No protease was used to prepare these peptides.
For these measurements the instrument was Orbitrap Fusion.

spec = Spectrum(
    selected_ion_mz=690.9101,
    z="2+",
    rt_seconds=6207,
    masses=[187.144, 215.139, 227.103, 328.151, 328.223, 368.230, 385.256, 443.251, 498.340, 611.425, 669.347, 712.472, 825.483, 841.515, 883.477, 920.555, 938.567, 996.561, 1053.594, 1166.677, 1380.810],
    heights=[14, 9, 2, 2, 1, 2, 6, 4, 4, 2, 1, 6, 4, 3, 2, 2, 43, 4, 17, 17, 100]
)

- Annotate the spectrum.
  y3 +PRL	385.256
y4 +L	498.340
y5 +L	611.425
y6 +T	712.472
y7 +E	841.515
y8 +P	938.567
y9 +D	1053.594
y10 +I	1166.677
b2 +TL	215.139
b3 +I	328.223
b4 +D	443.251
b6 +PE	669.347
b8 +TL	883.477
b9 +L	996.561
y3-NH3	368.230
y8-H2O	920.555
a2	187.144
p	1380.810
PE internal	227.103
PET internal	328.151

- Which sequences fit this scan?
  {"TLIDPETLLPRL": "99%"}